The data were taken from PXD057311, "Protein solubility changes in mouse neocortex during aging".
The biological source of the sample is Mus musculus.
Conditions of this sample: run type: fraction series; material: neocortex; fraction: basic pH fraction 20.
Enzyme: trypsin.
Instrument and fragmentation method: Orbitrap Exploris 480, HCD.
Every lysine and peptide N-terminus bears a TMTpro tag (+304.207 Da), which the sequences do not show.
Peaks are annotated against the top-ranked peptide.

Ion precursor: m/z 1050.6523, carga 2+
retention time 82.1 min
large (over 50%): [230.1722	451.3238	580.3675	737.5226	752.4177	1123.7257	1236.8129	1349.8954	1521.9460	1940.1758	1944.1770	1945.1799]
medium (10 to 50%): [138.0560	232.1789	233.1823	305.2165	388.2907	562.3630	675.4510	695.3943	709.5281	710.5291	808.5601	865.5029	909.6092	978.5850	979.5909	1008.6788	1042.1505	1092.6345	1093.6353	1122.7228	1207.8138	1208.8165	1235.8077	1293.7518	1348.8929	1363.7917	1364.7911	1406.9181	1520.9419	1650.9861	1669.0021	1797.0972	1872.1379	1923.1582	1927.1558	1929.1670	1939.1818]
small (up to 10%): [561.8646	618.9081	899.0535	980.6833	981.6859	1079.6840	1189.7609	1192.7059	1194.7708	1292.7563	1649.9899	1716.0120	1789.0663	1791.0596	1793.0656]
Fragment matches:
  737.5226 b1
  580.3675 y2
  752.4177 y4
  451.3238 y1
  1123.7257 b5 M+1
  305.2165 tag ion
  1122.7228 b5
  1008.6788 b4
  909.6092 b3
  808.5601 b2
  1235.8077 b6
  1042.1505 precursor-NH3++
  865.5029 y5
  1348.8929 b7
  1092.6345 y7
  1520.9419 b9
  979.5909 y6 M+1
  1363.7917 y10
  978.5850 y6
  562.3630 y2-H2O
  1208.8165 a6 M+1
  709.5281 a1
  695.3943 y3
  1207.8138 a6
  981.6859 a4 M+1
  980.6833 a4
  561.8646 b5++
  1649.9899 b10
  1292.7563 y9
Peptide: KATVNLLGDEK
Confidence: almost certain, 99%
Not ruled out: none found
Modified residues: only the fixed ones
Molecular formula: C75[13C]21H165N17[15N]6O27
Monoisotopic mass: 2099.2772 Da
Precursor mass error: +6.1 ppm
Matched intensity: 46%
Bonds covered: 10 of 10
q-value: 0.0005
Order not shown by the fragments: none